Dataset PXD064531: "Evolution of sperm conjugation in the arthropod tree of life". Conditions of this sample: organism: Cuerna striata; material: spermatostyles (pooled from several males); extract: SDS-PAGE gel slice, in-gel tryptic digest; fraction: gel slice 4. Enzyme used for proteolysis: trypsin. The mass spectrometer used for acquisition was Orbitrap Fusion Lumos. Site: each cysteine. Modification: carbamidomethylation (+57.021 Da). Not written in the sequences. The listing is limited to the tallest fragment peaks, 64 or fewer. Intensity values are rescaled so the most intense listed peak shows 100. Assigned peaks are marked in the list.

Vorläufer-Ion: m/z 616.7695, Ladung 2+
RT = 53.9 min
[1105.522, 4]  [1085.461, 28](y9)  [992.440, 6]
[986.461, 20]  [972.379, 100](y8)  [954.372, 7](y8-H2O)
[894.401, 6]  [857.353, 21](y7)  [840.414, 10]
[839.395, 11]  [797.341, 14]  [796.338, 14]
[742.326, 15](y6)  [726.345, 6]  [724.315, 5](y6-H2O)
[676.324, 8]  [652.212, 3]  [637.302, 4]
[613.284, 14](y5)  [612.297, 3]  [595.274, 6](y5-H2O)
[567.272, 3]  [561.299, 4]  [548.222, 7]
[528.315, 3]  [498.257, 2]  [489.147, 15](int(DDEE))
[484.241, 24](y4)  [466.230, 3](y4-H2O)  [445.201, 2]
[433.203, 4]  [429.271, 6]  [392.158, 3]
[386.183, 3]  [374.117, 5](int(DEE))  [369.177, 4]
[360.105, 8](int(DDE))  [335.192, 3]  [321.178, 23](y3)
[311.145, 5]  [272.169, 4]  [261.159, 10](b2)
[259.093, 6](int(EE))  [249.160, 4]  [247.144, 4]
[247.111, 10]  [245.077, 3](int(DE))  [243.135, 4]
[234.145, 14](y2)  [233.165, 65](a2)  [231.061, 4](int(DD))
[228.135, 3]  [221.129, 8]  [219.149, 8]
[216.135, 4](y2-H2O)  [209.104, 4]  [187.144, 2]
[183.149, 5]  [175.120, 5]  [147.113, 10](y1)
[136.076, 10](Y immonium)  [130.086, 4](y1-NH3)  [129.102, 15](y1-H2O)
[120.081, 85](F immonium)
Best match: FLDDEEYSSK
Reliability: secure, 99%
Modified residues: none
Share of listed intensity explained: 70%
Backbone bonds with an ion: 9 of 9
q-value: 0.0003
From protein: Uncharacterized protein (g.16785, A0A1B6F9D1)
Location: 172-181
Measured neutral mass: 1231.524 Da
Order taken from the database: none